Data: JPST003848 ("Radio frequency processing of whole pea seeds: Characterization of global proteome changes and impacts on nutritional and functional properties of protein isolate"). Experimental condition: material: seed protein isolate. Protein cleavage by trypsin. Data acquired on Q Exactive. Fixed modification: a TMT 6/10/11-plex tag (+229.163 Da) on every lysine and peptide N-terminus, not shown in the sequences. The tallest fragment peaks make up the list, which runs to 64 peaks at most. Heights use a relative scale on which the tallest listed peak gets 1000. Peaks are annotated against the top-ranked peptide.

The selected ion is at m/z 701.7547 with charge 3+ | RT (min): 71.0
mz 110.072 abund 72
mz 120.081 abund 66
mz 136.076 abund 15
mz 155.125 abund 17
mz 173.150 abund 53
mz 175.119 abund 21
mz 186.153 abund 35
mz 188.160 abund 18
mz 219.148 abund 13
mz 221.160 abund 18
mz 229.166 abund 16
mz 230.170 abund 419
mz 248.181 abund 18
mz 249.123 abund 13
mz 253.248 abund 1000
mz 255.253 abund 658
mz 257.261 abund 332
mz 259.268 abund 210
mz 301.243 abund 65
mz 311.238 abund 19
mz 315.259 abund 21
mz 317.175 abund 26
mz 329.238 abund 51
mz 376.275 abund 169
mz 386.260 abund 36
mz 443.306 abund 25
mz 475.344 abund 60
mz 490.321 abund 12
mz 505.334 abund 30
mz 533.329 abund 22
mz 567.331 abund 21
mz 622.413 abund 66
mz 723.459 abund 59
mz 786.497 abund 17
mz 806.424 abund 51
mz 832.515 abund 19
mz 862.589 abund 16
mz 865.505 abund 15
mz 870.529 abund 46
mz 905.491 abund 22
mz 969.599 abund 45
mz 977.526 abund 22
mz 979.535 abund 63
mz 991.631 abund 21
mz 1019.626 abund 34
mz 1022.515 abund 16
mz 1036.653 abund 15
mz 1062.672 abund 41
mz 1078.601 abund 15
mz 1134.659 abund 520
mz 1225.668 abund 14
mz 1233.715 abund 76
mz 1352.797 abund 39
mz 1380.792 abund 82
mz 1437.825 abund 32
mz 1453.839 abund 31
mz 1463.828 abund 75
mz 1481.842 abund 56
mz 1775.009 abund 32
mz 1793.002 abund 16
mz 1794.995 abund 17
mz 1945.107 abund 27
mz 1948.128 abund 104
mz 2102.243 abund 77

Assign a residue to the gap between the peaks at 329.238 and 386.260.
Between the peaks lies a gap of 57.022, matching glycine (G), for which the residue mass is 57.021.

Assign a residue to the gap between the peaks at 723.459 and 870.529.
That is a gap of 147.070, so it matches phenylalanine (F) (residue mass 147.068).

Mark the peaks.
1134.659  b6+
230.170  intact tag
376.275  y1+
1380.792  b8+
1233.715  b7+
1463.828  b9-H2O+
120.081  Imm-F
622.413  y3+
301.243  a1+
475.344  y2+
723.459  y4+
1481.842  b9+
329.238  b1+
870.529  y5+
969.599  y6+
1352.797  a8+
386.260  b2+
1019.626  b5+
1775.009  y11+
1453.839  a9+
505.334  a3+
533.329  b3+
991.631  a5+

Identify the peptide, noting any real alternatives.
VGFKEDVFTFVK, secure, 99%

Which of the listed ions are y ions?
y1, y2, y3, y4, y5, y6 and y11.